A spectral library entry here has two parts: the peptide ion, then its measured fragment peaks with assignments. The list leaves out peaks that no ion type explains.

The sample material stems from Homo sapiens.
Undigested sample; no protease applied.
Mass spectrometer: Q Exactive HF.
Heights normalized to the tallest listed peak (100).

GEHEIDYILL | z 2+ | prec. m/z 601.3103
86.097 100 immonium L/I
132.102 10 y1
136.076 7 immonium Y
245.186 21 y2
306.120 4 b3-H2O
453.174 6 b4
566.259 6 b5
681.278 9 b6
844.348 42 b7
957.431 31 b8
Est. probability: 0.99